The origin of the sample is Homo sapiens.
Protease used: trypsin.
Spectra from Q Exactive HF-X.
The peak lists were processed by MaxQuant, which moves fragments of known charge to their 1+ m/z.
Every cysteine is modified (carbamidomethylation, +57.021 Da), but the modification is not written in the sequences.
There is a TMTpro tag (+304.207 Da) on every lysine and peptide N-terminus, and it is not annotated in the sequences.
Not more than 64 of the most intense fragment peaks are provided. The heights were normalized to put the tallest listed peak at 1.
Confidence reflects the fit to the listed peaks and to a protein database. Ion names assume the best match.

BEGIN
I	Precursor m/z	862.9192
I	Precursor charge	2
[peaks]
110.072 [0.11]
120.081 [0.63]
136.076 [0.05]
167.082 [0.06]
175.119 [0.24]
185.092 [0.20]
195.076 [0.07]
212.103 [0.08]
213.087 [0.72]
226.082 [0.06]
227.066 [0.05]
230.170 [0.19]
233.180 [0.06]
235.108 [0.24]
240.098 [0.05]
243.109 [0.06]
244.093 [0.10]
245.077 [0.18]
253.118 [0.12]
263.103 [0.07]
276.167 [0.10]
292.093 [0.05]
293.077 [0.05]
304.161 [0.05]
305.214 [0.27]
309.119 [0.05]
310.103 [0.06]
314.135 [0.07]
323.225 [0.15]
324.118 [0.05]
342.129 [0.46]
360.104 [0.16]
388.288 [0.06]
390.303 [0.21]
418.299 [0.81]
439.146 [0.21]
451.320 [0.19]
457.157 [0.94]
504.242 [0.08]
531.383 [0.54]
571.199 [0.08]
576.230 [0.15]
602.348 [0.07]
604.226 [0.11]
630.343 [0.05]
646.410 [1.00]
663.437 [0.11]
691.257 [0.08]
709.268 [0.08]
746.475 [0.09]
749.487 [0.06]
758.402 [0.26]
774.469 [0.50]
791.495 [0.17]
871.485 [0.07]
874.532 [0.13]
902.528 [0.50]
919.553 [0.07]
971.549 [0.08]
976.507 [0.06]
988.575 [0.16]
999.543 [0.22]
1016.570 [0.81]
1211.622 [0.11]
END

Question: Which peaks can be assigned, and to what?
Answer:
120.081	imm. F
185.092	int PD-CO
212.103	int NP
213.087	int PD
227.066	int DE-H2O
235.108	y(2)-H2O
243.109	int QN
244.093	int DQ
245.077	int DE
253.118	y(2)
263.103	int DF
305.214	whole tag
324.118	int PDE-H2O
342.129	int PDE
360.104	int DED
390.303	a(1)
418.299	b(1)
457.157	int PDED
531.383	b(2)
604.226	int PDEDF
646.410	b(3)
691.257	y(6)-H2O
709.268	y(6)
746.475	a(4)
774.469	b(4)
874.532	a(5)
902.528	b(5)
988.575	a(6)
999.543	b(6)-NH3
1016.570	b(6)
1211.622	b(8)-NH3

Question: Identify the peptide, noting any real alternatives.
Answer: LLDQQNPDEDFS
Conf.: confident

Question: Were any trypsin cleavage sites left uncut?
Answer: No site was missed.